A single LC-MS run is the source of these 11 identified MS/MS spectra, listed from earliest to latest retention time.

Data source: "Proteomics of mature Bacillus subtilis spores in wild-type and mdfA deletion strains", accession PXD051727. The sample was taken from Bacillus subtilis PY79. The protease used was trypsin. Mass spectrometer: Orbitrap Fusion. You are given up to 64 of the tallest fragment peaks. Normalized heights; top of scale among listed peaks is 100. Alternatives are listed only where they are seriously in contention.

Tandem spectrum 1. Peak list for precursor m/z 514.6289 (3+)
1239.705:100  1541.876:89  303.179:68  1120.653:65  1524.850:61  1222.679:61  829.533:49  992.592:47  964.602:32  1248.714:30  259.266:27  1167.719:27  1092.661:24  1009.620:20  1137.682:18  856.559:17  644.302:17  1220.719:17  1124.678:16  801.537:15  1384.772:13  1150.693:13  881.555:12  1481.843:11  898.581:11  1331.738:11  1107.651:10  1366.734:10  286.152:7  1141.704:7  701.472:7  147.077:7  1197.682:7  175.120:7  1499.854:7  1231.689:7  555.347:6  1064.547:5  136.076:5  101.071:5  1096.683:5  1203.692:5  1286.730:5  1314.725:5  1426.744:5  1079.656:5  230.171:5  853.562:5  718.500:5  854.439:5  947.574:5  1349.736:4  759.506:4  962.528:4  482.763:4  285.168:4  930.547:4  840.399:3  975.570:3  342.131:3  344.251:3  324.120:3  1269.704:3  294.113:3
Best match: (tmt)-RSVIGRPEDQR
Match probability: 0.90
Could also be: none
Molecular formula: C61[13C]4H113N22[15N]O20 | Precursor mass error: +0.8 ppm | Observed mass: 1540.865 Da
Annotation:
1239.705:100 [b9]  1541.876:89 [precursor]  303.179:68 [y2]  1120.653:65 [n/a]  1524.850:61 [n/a]  1222.679:61 [b9-17]  829.533:49 [n/a]  992.592:47 [n/a]  964.602:32 [n/a]  1248.714:30 [n/a]  259.266:27 [n/a]  1167.719:27 [n/a]  1092.661:24 [n/a]  1009.620:20 [n/a]  1137.682:18 [n/a]  856.559:17 [n/a]  644.302:17 [y5]  1220.719:17 [n/a]  1124.678:16 [b8]  801.537:15 [n/a]  1384.772:13 [n/a]  1150.693:13 [n/a]  881.555:12 [b6-17]  1481.843:11 [n/a]  898.581:11 [b6]  1331.738:11 [n/a]  1107.651:10 [b8-17]  1366.734:10 [n/a]  286.152:7 [y2-17]  1141.704:7 [n/a]  701.472:7 [n/a]  147.077:7 [n/a]  1197.682:7 [n/a]  175.120:7 [y1]  1499.854:7 [n/a]  1231.689:7 [n/a]  555.347:6 [b3-17]  1064.547:5 [n/a]  136.076:5 [n/a]  101.071:5 [immonium Q]  1096.683:5 [a8]  1203.692:5 [n/a]  1286.730:5 [n/a]  1314.725:5 [n/a]  1426.744:5 [n/a]  1079.656:5 [n/a]  230.171:5 [whole tag]  853.562:5 [n/a]  718.500:5 [n/a]  854.439:5 [n/a]  947.574:5 [n/a]  1349.736:4 [n/a]  759.506:4 [n/a]  962.528:4 [n/a]  482.763:4 [n/a]  285.168:4 [y2-18]  930.547:4 [n/a]  840.399:3 [y7-17]  975.570:3 [n/a]  342.131:3 [internal PED]  344.251:3 [n/a]  324.120:3 [internal PED-18]  1269.704:3 [n/a]  294.113:3 [n/a]

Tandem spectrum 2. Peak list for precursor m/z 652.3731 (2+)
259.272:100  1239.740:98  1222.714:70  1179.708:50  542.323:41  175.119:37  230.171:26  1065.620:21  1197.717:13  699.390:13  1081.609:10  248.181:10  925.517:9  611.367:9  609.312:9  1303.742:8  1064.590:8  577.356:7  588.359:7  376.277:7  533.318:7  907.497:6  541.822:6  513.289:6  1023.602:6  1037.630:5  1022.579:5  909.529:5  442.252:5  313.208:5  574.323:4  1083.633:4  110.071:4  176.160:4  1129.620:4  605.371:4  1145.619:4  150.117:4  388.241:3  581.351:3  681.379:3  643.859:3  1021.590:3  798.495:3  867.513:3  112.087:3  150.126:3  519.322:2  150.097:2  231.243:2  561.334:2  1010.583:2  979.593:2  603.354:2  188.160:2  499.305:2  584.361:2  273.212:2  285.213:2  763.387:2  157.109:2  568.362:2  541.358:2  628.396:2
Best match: (tmt)-M(ox)EAVSPIRR
Match probability: 0.90
Could also be: none
Molecular formula: C52[13C]4H99N16[15N]O16S | Precursor mass error: +2.7 ppm | Observed mass: 1302.732 Da
Annotation:
259.272:100 [n/a]  1239.740:98 [n/a]  1222.714:70 [n/a]  1179.708:50 [n/a]  542.323:41 [n/a]  175.119:37 [y1]  230.171:26 [whole tag]  1065.620:21 [b8-64]  1197.717:13 [n/a]  699.390:13 [b5-64]  1081.609:10 [n/a]  248.181:10 [n/a]  925.517:9 [n/a]  611.367:9 [y5-17]  609.312:9 [n/a]  1303.742:8 [precursor]  1064.590:8 [n/a]  577.356:7 [n/a]  588.359:7 [n/a]  376.277:7 [n/a]  533.318:7 [n/a]  907.497:6 [n/a]  541.822:6 [n/a]  513.289:6 [b3-64]  1023.602:6 [n/a]  1037.630:5 [n/a]  1022.579:5 [n/a]  909.529:5 [y8-18]  442.252:5 [b2-64]  313.208:5 [y2-18]  574.323:4 [n/a]  1083.633:4 [n/a]  110.071:4 [n/a]  176.160:4 [n/a]  1129.620:4 [b8]  605.371:4 [n/a]  1145.619:4 [n/a]  150.117:4 [n/a]  388.241:3 [n/a]  581.351:3 [n/a]  681.379:3 [n/a]  643.859:3 [precursor-17^2+]  1021.590:3 [n/a]  798.495:3 [y7]  867.513:3 [n/a]  112.087:3 [immonium R-17]  150.126:3 [n/a]  519.322:2 [n/a]  150.097:2 [n/a]  231.243:2 [n/a]  561.334:2 [n/a]  1010.583:2 [n/a]  979.593:2 [n/a]  603.354:2 [n/a]  188.160:2 [n/a]  499.305:2 [n/a]  584.361:2 [n/a]  273.212:2 [n/a]  285.213:2 [n/a]  763.387:2 [b5]  157.109:2 [y1-18]  568.362:2 [n/a]  541.358:2 [y4]  628.396:2 [y5]

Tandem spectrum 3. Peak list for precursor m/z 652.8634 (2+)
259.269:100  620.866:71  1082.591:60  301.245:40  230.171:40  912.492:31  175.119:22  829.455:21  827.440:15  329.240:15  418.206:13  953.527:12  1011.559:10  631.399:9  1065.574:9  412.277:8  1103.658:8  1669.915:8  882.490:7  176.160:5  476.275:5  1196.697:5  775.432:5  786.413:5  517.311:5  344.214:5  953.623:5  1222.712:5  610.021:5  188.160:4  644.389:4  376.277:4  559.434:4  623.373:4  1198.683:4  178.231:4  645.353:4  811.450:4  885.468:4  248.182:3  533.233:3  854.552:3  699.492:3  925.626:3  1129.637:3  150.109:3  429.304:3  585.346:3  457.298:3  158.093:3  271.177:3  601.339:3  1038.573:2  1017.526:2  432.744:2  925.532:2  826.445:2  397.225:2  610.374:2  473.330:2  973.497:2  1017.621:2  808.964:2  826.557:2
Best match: (tmt)-VM(ox)PNTSAAIR
Match probability: 0.99
Could also be: none
Molecular formula: C52[13C]4H98N15[15N]O17S | Precursor mass error: +0.1 ppm | Observed mass: 1303.712 Da
Annotation:
259.269:100 [n/a]  620.866:71 [precursor-64^2+]  1082.591:60 [n/a]  301.245:40 [a1]  230.171:40 [whole tag]  912.492:31 [y9-64]  175.119:22 [y1]  829.455:21 [y8]  827.440:15 [n/a]  329.240:15 [b1]  418.206:13 [n/a]  953.527:12 [b8-64]  1011.559:10 [n/a]  631.399:9 [n/a]  1065.574:9 [n/a]  412.277:8 [b2-64]  1103.658:8 [n/a]  1669.915:8 [n/a]  882.490:7 [b7-64]  176.160:5 [n/a]  476.275:5 [b2]  1196.697:5 [n/a]  775.432:5 [n/a]  786.413:5 [n/a]  517.311:5 [y5]  344.214:5 [n/a]  953.623:5 [n/a]  1222.712:5 [n/a]  610.021:5 [n/a]  188.160:4 [n/a]  644.389:4 [n/a]  376.277:4 [n/a]  559.434:4 [n/a]  623.373:4 [b4-64]  1198.683:4 [n/a]  178.231:4 [n/a]  645.353:4 [n/a]  811.450:4 [y8-18]  885.468:4 [n/a]  248.182:3 [n/a]  533.233:3 [n/a]  854.552:3 [n/a]  699.492:3 [n/a]  925.626:3 [n/a]  1129.637:3 [n/a]  150.109:3 [n/a]  429.304:3 [n/a]  585.346:3 [n/a]  457.298:3 [n/a]  158.093:3 [y1-17]  271.177:3 [y2-17]  601.339:3 [n/a]  1038.573:2 [n/a]  1017.526:2 [b8]  432.744:2 [n/a]  925.532:2 [n/a]  826.445:2 [n/a]  397.225:2 [n/a]  610.374:2 [n/a]  473.330:2 [n/a]  973.497:2 [n/a]  1017.621:2 [n/a]  808.964:2 [n/a]  826.557:2 [n/a]

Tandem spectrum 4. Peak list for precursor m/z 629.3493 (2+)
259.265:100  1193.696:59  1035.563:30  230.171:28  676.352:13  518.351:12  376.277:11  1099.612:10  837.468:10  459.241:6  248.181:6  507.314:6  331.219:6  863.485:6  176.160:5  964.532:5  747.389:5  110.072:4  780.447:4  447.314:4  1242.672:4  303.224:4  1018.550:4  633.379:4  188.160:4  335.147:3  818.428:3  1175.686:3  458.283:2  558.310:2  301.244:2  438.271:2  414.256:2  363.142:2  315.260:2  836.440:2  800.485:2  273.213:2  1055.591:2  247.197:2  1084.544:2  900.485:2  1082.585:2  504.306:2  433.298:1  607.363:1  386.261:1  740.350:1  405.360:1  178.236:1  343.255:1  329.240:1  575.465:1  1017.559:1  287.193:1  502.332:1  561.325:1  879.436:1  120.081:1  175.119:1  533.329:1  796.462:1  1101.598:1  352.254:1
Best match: (tmt)-TM(ox)FDAAK(tmt)
Match probability: 0.90
Could also be: none
Molecular formula: C50[13C]8H94N10[15N]2O16S | Precursor mass error: -0.0 ppm | Observed mass: 1256.684 Da
Annotation:
259.265:100 [n/a]  1193.696:59 [n/a]  1035.563:30 [n/a]  230.171:28 [whole tag]  676.352:13 [b4-64]  518.351:12 [y3]  376.277:11 [y1]  1099.612:10 [n/a]  837.468:10 [n/a]  459.241:6 [n/a]  248.181:6 [n/a]  507.314:6 [n/a]  331.219:6 [b1]  863.485:6 [y6-64]  176.160:5 [n/a]  964.532:5 [n/a]  747.389:5 [b5-64]  110.072:4 [n/a]  780.447:4 [y5]  447.314:4 [y2]  1242.672:4 [n/a]  303.224:4 [a1]  1018.550:4 [n/a]  633.379:4 [y4]  188.160:4 [n/a]  335.147:3 [n/a]  818.428:3 [b6-64]  1175.686:3 [n/a]  458.283:2 [n/a]  558.310:2 [n/a]  301.244:2 [n/a]  438.271:2 [n/a]  414.256:2 [b2-64]  363.142:2 [n/a]  315.260:2 [n/a]  836.440:2 [n/a]  800.485:2 [n/a]  273.213:2 [n/a]  1055.591:2 [n/a]  247.197:2 [n/a]  1084.544:2 [n/a]  900.485:2 [n/a]  1082.585:2 [n/a]  504.306:2 [n/a]  433.298:1 [n/a]  607.363:1 [n/a]  386.261:1 [n/a]  740.350:1 [b4]  405.360:1 [n/a]  178.236:1 [n/a]  343.255:1 [n/a]  329.240:1 [n/a]  575.465:1 [n/a]  1017.559:1 [n/a]  287.193:1 [n/a]  502.332:1 [n/a]  561.325:1 [b3-64]  879.436:1 [n/a]  120.081:1 [immonium F]  175.119:1 [n/a]  533.329:1 [n/a]  796.462:1 [n/a]  1101.598:1 [n/a]  352.254:1 [n/a]

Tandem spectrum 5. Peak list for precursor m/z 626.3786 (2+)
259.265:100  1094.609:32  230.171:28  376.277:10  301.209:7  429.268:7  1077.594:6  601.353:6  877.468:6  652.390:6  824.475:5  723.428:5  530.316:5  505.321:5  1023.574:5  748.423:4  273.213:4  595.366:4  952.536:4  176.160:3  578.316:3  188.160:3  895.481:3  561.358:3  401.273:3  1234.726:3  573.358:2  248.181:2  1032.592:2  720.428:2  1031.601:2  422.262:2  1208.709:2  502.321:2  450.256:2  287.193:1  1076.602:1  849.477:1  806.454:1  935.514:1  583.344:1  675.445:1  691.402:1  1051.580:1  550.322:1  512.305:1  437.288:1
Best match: (tmt)-GYQIGGAK(tmt)
Match probability: 0.90
Could also be: none
Molecular formula: C51[13C]8H96N12[15N]2O15 | Precursor mass error: +3.0 ppm | Observed mass: 1250.743 Da
Annotation:
259.265:100 [n/a]  1094.609:32 [n/a]  230.171:28 [whole tag]  376.277:10 [y1]  301.209:7 [n/a]  429.268:7 [n/a]  1077.594:6 [n/a]  601.353:6 [n/a]  877.468:6 [n/a]  652.390:6 [n/a]  824.475:5 [n/a]  723.428:5 [n/a]  530.316:5 [n/a]  505.321:5 [n/a]  1023.574:5 [n/a]  748.423:4 [b5]  273.213:4 [n/a]  595.366:4 [n/a]  952.536:4 [n/a]  176.160:3 [n/a]  578.316:3 [b3]  188.160:3 [n/a]  895.481:3 [n/a]  561.358:3 [y4]  401.273:3 [n/a]  1234.726:3 [n/a]  573.358:2 [n/a]  248.181:2 [n/a]  1032.592:2 [n/a]  720.428:2 [a5]  1031.601:2 [n/a]  422.262:2 [a2]  1208.709:2 [n/a]  502.321:2 [n/a]  450.256:2 [b2]  287.193:1 [b1]  1076.602:1 [n/a]  849.477:1 [n/a]  806.454:1 [n/a]  935.514:1 [n/a]  583.344:1 [n/a]  675.445:1 [n/a]  691.402:1 [b4]  1051.580:1 [n/a]  550.322:1 [a3]  512.305:1 [n/a]  437.288:1 [n/a]
Probably mixed in: (tmt)-AQTAFEK(tmt) [z=2] - b2 429.268, y2 505.321, b3 530.316, b4 601.353, y3 652.390, y4 723.428, y5 824.475, b6 877.468, y6 952.536

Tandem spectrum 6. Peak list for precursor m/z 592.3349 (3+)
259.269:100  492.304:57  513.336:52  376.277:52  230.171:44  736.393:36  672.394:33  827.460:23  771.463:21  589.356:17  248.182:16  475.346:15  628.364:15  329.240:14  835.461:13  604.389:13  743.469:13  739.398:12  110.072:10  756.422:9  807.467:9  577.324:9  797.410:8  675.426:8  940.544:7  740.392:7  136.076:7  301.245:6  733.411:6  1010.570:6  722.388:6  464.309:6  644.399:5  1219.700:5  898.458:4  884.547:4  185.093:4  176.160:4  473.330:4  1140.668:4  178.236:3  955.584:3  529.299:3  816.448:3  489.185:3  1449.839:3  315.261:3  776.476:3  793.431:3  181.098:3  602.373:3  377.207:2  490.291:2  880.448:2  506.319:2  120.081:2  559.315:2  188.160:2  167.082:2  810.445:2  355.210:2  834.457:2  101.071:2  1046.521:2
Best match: (tmt)-VYPM(ox)VIAQDHK(tmt)
Match probability: 0.99
Could also be: none
Molecular formula: C75[13C]8H133N17[15N]2O21S | Precursor mass error: -1.4 ppm | Observed mass: 1773.983 Da
Annotation:
259.269:100 [n/a]  492.304:57 [b2]  513.336:52 [y2]  376.277:52 [y1]  230.171:44 [whole tag]  736.393:36 [b4]  672.394:33 [b4-64]  827.460:23 [y5]  771.463:21 [b5-64]  589.356:17 [b3]  248.182:16 [n/a]  475.346:15 [n/a]  628.364:15 [y3]  329.240:14 [b1]  835.461:13 [b5]  604.389:13 [n/a]  743.469:13 [n/a]  739.398:12 [y4-17]  110.072:10 [immonium H]  756.422:9 [y4]  807.467:9 [a5]  577.324:9 [n/a]  797.410:8 [n/a]  675.426:8 [n/a]  940.544:7 [y6]  740.392:7 [n/a]  136.076:7 [immonium Y]  301.245:6 [a1]  733.411:6 [n/a]  1010.570:6 [n/a]  722.388:6 [n/a]  464.309:6 [a2]  644.399:5 [n/a]  1219.700:5 [y9-64]  898.458:4 [n/a]  884.547:4 [b6-64]  185.093:4 [n/a]  176.160:4 [n/a]  473.330:4 [n/a]  1140.668:4 [n/a]  178.236:3 [n/a]  955.584:3 [b7-64]  529.299:3 [n/a]  816.448:3 [n/a]  489.185:3 [n/a]  1449.839:3 [n/a]  315.261:3 [n/a]  776.476:3 [n/a]  793.431:3 [n/a]  181.098:3 [n/a]  602.373:3 [n/a]  377.207:2 [n/a]  490.291:2 [n/a]  880.448:2 [n/a]  506.319:2 [n/a]  120.081:2 [n/a]  559.315:2 [n/a]  188.160:2 [n/a]  167.082:2 [n/a]  810.445:2 [n/a]  355.210:2 [n/a]  834.457:2 [n/a]  101.071:2 [immonium Q]  1046.521:2 [n/a]

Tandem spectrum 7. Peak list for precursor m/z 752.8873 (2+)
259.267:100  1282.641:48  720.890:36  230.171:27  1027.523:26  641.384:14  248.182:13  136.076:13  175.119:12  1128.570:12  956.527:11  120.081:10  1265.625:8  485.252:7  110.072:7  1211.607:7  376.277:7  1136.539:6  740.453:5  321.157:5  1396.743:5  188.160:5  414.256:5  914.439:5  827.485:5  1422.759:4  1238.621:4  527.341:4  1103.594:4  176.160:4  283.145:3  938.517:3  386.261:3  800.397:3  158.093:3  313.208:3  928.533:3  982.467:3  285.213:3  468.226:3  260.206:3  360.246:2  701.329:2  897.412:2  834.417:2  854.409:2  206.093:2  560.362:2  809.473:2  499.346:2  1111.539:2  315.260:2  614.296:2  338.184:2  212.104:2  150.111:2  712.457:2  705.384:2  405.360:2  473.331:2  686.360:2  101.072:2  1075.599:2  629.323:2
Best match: (tmt)-M(ox)TINVSEFYR
Match probability: 0.99
Could also be: none
Molecular formula: C64[13C]4H106N15[15N]O20S | Precursor mass error: +0.4 ppm | Observed mass: 1503.760 Da
Annotation:
259.267:100 [n/a]  1282.641:48 [n/a]  720.890:36 [precursor-64^2+]  230.171:27 [whole tag]  1027.523:26 [y8]  641.384:14 [b4-64]  248.182:13 [n/a]  136.076:13 [immonium Y]  175.119:12 [y1]  1128.570:12 [y9]  956.527:11 [b7-64]  120.081:10 [immonium F]  1265.625:8 [n/a]  485.252:7 [y3]  110.072:7 [n/a]  1211.607:7 [n/a]  376.277:7 [n/a]  1136.539:6 [n/a]  740.453:5 [b5-64]  321.157:5 [y2-17]  1396.743:5 [n/a]  188.160:5 [n/a]  414.256:5 [b2-64]  914.439:5 [y7]  827.485:5 [b6-64]  1422.759:4 [n/a]  1238.621:4 [n/a]  527.341:4 [b3-64]  1103.594:4 [b8-64]  176.160:4 [n/a]  283.145:3 [n/a]  938.517:3 [n/a]  386.261:3 [n/a]  800.397:3 [y6]  158.093:3 [y1-17]  313.208:3 [n/a]  928.533:3 [n/a]  982.467:3 [n/a]  285.213:3 [n/a]  468.226:3 [y3-17]  260.206:3 [n/a]  360.246:2 [n/a]  701.329:2 [y5]  897.412:2 [y7-17]  834.417:2 [n/a]  854.409:2 [n/a]  206.093:2 [n/a]  560.362:2 [n/a]  809.473:2 [n/a]  499.346:2 [n/a]  1111.539:2 [y9-17]  315.260:2 [n/a]  614.296:2 [y4]  338.184:2 [y2]  212.104:2 [n/a]  150.111:2 [n/a]  712.457:2 [n/a]  705.384:2 [b4]  405.360:2 [n/a]  473.331:2 [n/a]  686.360:2 [n/a]  101.072:2 [n/a]  1075.599:2 [n/a]  629.323:2 [n/a]

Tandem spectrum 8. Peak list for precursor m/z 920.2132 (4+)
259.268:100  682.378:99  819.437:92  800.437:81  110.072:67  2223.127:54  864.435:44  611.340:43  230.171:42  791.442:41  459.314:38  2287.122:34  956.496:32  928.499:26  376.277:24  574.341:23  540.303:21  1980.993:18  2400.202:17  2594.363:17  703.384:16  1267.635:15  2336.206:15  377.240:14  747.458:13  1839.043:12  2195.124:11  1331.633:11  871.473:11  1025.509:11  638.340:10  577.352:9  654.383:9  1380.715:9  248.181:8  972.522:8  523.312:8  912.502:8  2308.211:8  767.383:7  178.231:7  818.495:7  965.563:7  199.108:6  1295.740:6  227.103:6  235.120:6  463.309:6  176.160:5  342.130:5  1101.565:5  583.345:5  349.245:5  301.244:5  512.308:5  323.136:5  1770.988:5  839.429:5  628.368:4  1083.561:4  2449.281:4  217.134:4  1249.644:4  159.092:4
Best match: (tmt)-FYAAHHPFTM(ox)PVREDLELIETAPEDM(ox)K(tmt)
Match probability: 0.99
Could also be: none
Molecular formula: C160[13C]8H255N37[15N]2O49S2 | Precursor mass error: -2.0 ppm | Observed mass: 3676.824 Da
Annotation:
259.268:100 [n/a]  682.378:99 [b4]  819.437:92 [b5]  800.437:81 [y5-64]  110.072:67 [immonium H]  2223.127:54 [b17-64]  864.435:44 [y5]  611.340:43 [b3]  230.171:42 [whole tag]  791.442:41 [a5]  459.314:38 [y2-64]  2287.122:34 [b17]  956.496:32 [b6]  928.499:26 [a6]  376.277:24 [y1]  574.341:23 [y3-64]  540.303:21 [b2]  1980.993:18 [b15-64]  2400.202:17 [b18]  2594.363:17 [n/a]  703.384:16 [y4-64]  1267.635:15 [n/a]  2336.206:15 [b18-64]  377.240:14 [b1]  747.458:13 [n/a]  1839.043:12 [n/a]  2195.124:11 [n/a]  1331.633:11 [n/a]  871.473:11 [y6-64]  1025.509:11 [n/a]  638.340:10 [y3]  577.352:9 [n/a]  654.383:9 [a4]  1380.715:9 [n/a]  248.181:8 [n/a]  972.522:8 [y7-64]  523.312:8 [y2]  912.502:8 [n/a]  2308.211:8 [n/a]  767.383:7 [y4]  178.231:7 [n/a]  818.495:7 [n/a]  965.563:7 [n/a]  199.108:6 [internal PE-28]  1295.740:6 [n/a]  227.103:6 [internal PE]  235.120:6 [internal HP]  463.309:6 [n/a]  176.160:5 [n/a]  342.130:5 [internal PED]  1101.565:5 [y8-64]  583.345:5 [a3]  349.245:5 [a1]  301.244:5 [n/a]  512.308:5 [a2]  323.136:5 [n/a]  1770.988:5 [n/a]  839.429:5 [n/a]  628.368:4 [n/a]  1083.561:4 [n/a]  2449.281:4 [b19-64]  217.134:4 [n/a]  1249.644:4 [n/a]  159.092:4 [n/a]

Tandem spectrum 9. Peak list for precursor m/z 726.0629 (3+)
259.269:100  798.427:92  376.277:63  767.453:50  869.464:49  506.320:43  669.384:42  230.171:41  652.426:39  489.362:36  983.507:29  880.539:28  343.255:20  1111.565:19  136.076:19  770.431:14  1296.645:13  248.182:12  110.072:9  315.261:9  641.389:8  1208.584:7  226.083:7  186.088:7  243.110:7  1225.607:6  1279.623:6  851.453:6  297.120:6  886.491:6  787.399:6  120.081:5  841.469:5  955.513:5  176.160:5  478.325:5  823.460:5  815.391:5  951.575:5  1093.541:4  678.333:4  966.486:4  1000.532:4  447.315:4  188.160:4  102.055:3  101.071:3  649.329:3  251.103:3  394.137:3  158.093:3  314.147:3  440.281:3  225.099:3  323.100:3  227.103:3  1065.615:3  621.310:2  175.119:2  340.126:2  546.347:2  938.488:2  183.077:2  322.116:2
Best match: (tmt)-LYYEANQNAIDYIK(tmt)
Match probability: 0.99
Could also be: none
Molecular formula: C95[13C]8H156N20[15N]2O29 | Precursor mass error: +2.3 ppm | Observed mass: 2175.167 Da
Annotation:
259.269:100 [n/a]  798.427:92 [b4]  376.277:63 [y1]  767.453:50 [y4]  869.464:49 [b5]  506.320:43 [b2]  669.384:42 [b3]  230.171:41 [whole tag]  652.426:39 [y3]  489.362:36 [y2]  983.507:29 [b6]  880.539:28 [y5]  343.255:20 [b1]  1111.565:19 [b7]  136.076:19 [immonium Y]  770.431:14 [a4]  1296.645:13 [b9]  248.182:12 [n/a]  110.072:9 [n/a]  315.261:9 [a1]  641.389:8 [a3]  1208.584:7 [b8-17]  226.083:7 [n/a]  186.088:7 [internal AN]  243.110:7 [internal NQ]  1225.607:6 [b8]  1279.623:6 [b9-17]  851.453:6 [b5-18]  297.120:6 [n/a]  886.491:6 [n/a]  787.399:6 [n/a]  120.081:5 [n/a]  841.469:5 [a5]  955.513:5 [a6]  176.160:5 [n/a]  478.325:5 [a2]  823.460:5 [n/a]  815.391:5 [n/a]  951.575:5 [y6]  1093.541:4 [n/a]  678.333:4 [n/a]  966.486:4 [b6-17]  1000.532:4 [n/a]  447.315:4 [n/a]  188.160:4 [n/a]  102.055:3 [immonium E]  101.071:3 [immonium Q]  649.329:3 [n/a]  251.103:3 [n/a]  394.137:3 [n/a]  158.093:3 [internal AN-28]  314.147:3 [internal ANQ]  440.281:3 [n/a]  225.099:3 [n/a]  323.100:3 [n/a]  227.103:3 [n/a]  1065.615:3 [y7]  621.310:2 [n/a]  175.119:2 [n/a]  340.126:2 [n/a]  546.347:2 [n/a]  938.488:2 [n/a]  183.077:2 [n/a]  322.116:2 [n/a]

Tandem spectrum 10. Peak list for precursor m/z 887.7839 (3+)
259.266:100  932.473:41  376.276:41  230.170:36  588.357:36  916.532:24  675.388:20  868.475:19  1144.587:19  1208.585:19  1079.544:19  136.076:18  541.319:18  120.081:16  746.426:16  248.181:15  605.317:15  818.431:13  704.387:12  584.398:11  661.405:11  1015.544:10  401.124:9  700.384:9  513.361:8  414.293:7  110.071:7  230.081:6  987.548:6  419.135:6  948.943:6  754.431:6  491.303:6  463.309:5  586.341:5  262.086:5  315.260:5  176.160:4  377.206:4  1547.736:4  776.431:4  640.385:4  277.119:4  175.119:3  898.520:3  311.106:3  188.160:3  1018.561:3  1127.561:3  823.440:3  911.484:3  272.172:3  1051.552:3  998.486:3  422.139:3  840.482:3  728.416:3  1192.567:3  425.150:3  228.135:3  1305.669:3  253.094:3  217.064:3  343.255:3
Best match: (tmt)-M(ox)LDVNNFEYM(ox)NIGLASPDK(tmt)
Match probability: 0.99
Could also be: none
Molecular formula: C111[13C]8H187N25[15N]2O37S2 | Precursor mass error: +2.5 ppm | Observed mass: 2660.330 Da
Annotation:
259.266:100 [n/a]  932.473:41 [b6]  376.276:41 [y1]  230.170:36 [whole tag]  588.357:36 [y3]  916.532:24 [y7]  675.388:20 [y4]  868.475:19 [b6-64]  1144.587:19 [b8-64]  1208.585:19 [b8]  1079.544:19 [b7]  136.076:18 [immonium Y]  541.319:18 [b3-64]  120.081:16 [immonium F]  746.426:16 [y5]  248.181:15 [n/a]  605.317:15 [b3]  818.431:13 [b5]  704.387:12 [b4]  584.398:11 [n/a]  661.405:11 [n/a]  1015.544:10 [b7-64]  401.124:9 [n/a]  700.384:9 [n/a]  513.361:8 [n/a]  414.293:7 [n/a]  110.071:7 [n/a]  230.081:6 [n/a]  987.548:6 [n/a]  419.135:6 [n/a]  948.943:6 [n/a]  754.431:6 [b5-64]  491.303:6 [y2]  463.309:5 [n/a]  586.341:5 [n/a]  262.086:5 [internal M(ox)N]  315.260:5 [n/a]  176.160:4 [n/a]  377.206:4 [b1]  1547.736:4 [n/a]  776.431:4 [n/a]  640.385:4 [b4-64]  277.119:4 [internal FE]  175.119:3 [n/a]  898.520:3 [y7-18]  311.106:3 [internal YM(ox)]  188.160:3 [n/a]  1018.561:3 [n/a]  1127.561:3 [n/a]  823.440:3 [n/a]  911.484:3 [n/a]  272.172:3 [n/a]  1051.552:3 [a7]  998.486:3 [n/a]  422.139:3 [n/a]  840.482:3 [n/a]  728.416:3 [y5-18]  1192.567:3 [n/a]  425.150:3 [internal YM(ox)N]  228.135:3 [internal NI]  1305.669:3 [n/a]  253.094:3 [n/a]  217.064:3 [n/a]  343.255:3 [n/a]

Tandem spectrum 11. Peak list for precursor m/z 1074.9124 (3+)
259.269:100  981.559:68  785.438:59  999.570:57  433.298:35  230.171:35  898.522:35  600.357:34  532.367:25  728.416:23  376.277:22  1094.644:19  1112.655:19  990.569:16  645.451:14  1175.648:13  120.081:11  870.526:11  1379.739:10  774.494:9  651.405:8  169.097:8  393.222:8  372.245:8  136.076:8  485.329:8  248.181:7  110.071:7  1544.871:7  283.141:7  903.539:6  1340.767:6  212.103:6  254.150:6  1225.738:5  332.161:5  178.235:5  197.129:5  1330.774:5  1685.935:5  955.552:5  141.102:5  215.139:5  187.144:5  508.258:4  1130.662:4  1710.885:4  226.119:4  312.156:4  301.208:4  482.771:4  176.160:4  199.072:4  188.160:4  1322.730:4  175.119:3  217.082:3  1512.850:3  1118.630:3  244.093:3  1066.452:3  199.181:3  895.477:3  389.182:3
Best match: (tmt)-AALDQGITLIDTAPAYGFGQSEEIVGK(tmt)
Match probability: 0.99
Could also be: none
Molecular formula: C139[13C]8H234N32[15N]2O46 | Precursor mass error: -2.2 ppm | Observed mass: 3221.715 Da
Annotation:
259.269:100 [n/a]  981.559:68 [b8-18]  785.438:59 [b6]  999.570:57 [b8]  433.298:35 [y2]  230.171:35 [whole tag]  898.522:35 [b7]  600.357:34 [b4]  532.367:25 [y3]  728.416:23 [b5]  376.277:22 [y1]  1094.644:19 [b9-18]  1112.655:19 [b9]  990.569:16 [y7]  645.451:14 [y4]  1175.648:13 [y9]  120.081:11 [immonium F]  870.526:11 [a7]  1379.739:10 [y11]  774.494:9 [y5]  651.405:8 [n/a]  169.097:8 [internal AP]  393.222:8 [n/a]  372.245:8 [b2]  136.076:8 [immonium Y]  485.329:8 [b3]  248.181:7 [n/a]  110.071:7 [n/a]  1544.871:7 [n/a]  283.141:7 [n/a]  903.539:6 [y6]  1340.767:6 [b11]  212.103:6 [n/a]  254.150:6 [n/a]  1225.738:5 [b10]  332.161:5 [internal PAY]  178.235:5 [n/a]  197.129:5 [internal IT-18]  1330.774:5 [n/a]  1685.935:5 [n/a]  955.552:5 [n/a]  141.102:5 [internal AP-28]  215.139:5 [internal IT]  187.144:5 [internal IT-28]  508.258:4 [n/a]  1130.662:4 [n/a]  1710.885:4 [y14]  226.119:4 [n/a]  312.156:4 [n/a]  301.208:4 [b1]  482.771:4 [n/a]  176.160:4 [n/a]  199.072:4 [internal DT-18]  188.160:4 [n/a]  1322.730:4 [y10]  175.119:3 [n/a]  217.082:3 [internal DT]  1512.850:3 [b13]  1118.630:3 [y8]  244.093:3 [internal DQ]  1066.452:3 [n/a]  199.181:3 [n/a]  895.477:3 [n/a]  389.182:3 [internal PAYG]